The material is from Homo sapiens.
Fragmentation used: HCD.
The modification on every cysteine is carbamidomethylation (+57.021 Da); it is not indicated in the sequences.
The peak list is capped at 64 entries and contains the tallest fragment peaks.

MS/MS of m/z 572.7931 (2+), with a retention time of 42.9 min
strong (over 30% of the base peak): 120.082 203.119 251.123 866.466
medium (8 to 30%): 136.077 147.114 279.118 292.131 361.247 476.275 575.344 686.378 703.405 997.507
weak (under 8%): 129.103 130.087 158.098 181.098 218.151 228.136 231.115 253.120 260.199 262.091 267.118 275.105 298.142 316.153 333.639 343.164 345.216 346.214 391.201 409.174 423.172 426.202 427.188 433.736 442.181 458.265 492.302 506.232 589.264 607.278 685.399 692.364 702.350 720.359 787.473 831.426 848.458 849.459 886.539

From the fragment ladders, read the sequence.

The 2+ precursor ion, m/z 572.7931, has neutral mass 1143.572 Da.

y series read C-terminus first; origin at water plus a proton (19.018):
y1 147.114: +128.096 = K
y2 260.199: +113.085 = L/I
y3 361.247: +101.048 = T
y4 476.275: +115.028 = D
y5 575.344: +99.069 = V
y6 703.405: +128.061 = Q
y7 866.466: +163.061 = Y
y8 997.507: +131.041 = M
Beyond the last y ion, up to the whole peptide (MH+): 147.07 = F

For the b series, read from the N-terminus and start from a proton (1.007):
b2 279.118: +278.111 = maybe F + M; order not shown
b3 442.181: +163.063 = Y

The matched peptide reads FMYQVDTLK and has a calculated mass of 1143.563 Da. The mass differences alone cannot distinguish L from I.

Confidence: 0.99
Peaks accounted for: y1+ (147.114); y2+ (260.199); y3+ (361.247); y4+ (476.275); y5+ (575.344); y6+ (703.405); y7+ (866.466); y7++ (433.736); y8+ (997.507); b2+ (279.118); b3+ (442.181); y1-H2O+ (129.103); y1-NH3+ (130.087); y4-H2O+ (458.265); y6-H2O+ (685.399); y6-NH3+ (686.378); y7-H2O+ (848.458); a2+ (251.123); int QV (228.136); int YQ (292.131); int VDT-H2O (298.142); int VDT (316.153); int QVD (343.164); int YQV (391.201); int MYQ (423.172); int YQVD (506.232); F immonium (120.082); Y immonium (136.077); y7-H2O+ isotope (849.459)